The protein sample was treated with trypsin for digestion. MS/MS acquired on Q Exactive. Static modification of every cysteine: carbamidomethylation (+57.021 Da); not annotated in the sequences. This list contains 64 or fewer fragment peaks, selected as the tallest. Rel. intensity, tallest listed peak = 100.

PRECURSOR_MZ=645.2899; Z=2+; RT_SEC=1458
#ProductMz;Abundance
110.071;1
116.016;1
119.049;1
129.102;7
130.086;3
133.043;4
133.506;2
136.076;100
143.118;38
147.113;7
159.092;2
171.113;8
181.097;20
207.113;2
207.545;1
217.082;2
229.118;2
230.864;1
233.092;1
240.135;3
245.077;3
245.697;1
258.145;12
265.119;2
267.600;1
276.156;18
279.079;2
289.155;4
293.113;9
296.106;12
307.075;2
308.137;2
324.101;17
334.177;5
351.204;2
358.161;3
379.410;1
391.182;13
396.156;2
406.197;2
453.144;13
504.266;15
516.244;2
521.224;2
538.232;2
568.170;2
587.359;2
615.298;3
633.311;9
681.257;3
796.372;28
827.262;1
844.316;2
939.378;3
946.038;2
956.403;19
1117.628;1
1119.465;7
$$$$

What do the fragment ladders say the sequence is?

Precursor m/z 645.2899 at 2+ works out to 1288.565 Da neutral mass.

Start at 19.018 (water plus a proton) and follow the y series from the C-terminus:
y1 147.113: +128.095 = K
y2 276.156: +129.043 = E
y3 391.182: +115.026 = D
y4 504.266: +113.084 = L/I
y5 633.311: +129.045 = E
y6 796.372: +163.061 = Y
y7 956.403: +160.031 = C(+57.02)
y8 1119.465: +163.062 = Y
From the last y ion to the whole peptide (MH+): 170.11 = tentatively A + V, or G + L/I, order unknown

The b ladder begins at 1.007 (a proton) and is read from the N-terminus:
b2 171.113: +170.106 = tentatively A + V, or G + L/I, order unknown
b3 334.177: +163.064 = Y

What the steps support is [170.106]YCYELDEK; they leave the rest open. Read L as L or I.

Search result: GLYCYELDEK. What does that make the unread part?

170.106 Da is GL, whose residues add up to 170.106.
Its calculated mass is 1288.565 Da, and the precursor gives 1288.565.

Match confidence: 0.99
Assignments: {"129.102": "y(1)-H2O", "130.086": "y(1)-NH3", "133.043": "imm(C(cam))", "136.076": "imm(Y)", "143.118": "a(2)", "147.113": "y(1)", "171.113": "b(2)", "217.082": "DE-CO internal", "229.118": "LD internal", "245.077": "DE internal", "258.145": "y(2)-H2O", "265.119": "YE-CO internal", "276.156": "y(2)", "293.113": "YE internal", "296.106": "YC-CO internal", "324.101": "YC internal", "334.177": "b(3)", "358.161": "ELD internal", "391.182": "y(3)", "406.197": "YEL internal", "453.144": "CYE internal", "504.266": "y(4)", "521.224": "YELD internal", "615.298": "y(5)-H2O", "633.311": "y(5)", "796.372": "y(6)", "939.378": "y(7)-NH3", "956.403": "y(7)", "1119.465": "y(8)"}